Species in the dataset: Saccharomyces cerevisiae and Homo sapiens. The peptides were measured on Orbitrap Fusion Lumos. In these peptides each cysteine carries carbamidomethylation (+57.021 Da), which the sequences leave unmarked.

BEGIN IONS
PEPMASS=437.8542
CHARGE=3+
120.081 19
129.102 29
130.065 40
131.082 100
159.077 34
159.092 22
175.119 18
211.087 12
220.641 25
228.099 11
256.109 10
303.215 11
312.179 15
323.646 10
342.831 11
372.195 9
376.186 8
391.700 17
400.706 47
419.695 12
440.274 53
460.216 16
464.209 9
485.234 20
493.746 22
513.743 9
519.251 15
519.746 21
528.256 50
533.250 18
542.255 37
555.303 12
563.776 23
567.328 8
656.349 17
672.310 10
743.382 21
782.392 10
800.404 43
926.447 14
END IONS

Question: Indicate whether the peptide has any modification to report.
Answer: Yes - phosphorylation on S3.

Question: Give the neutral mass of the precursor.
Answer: 1310.541 Da, calculated as (m/z − 1.00728) × 3.

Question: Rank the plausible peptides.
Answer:
* SAS(+79.97)WGSTDHRK - near certain, 99%

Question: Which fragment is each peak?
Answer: 129.102 y1-H2O | 131.082 a2 | 159.077 b2 | 159.092 imm(W) | 220.641 y3++ | 228.099 b3-H3PO4 | 303.215 y2 | 372.195 y6++ | 391.700 y7-H2O++ | 400.706 y7++ | 440.274 y3 | 485.234 y8-NH3++ | 493.746 y8++ | 528.256 y9-H3PO4++ | 555.303 y4 | 563.776 y10-H3PO4++ | 656.349 y5 | 743.382 y6 | 782.392 y7-H2O | 800.404 y7

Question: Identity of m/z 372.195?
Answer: The m/z 372.195 peak is y6++, meaning the last 6 residues (STDHRK), charge 2+.

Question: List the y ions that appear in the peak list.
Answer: y2, y3, y4, y5, y6, y7 and y8.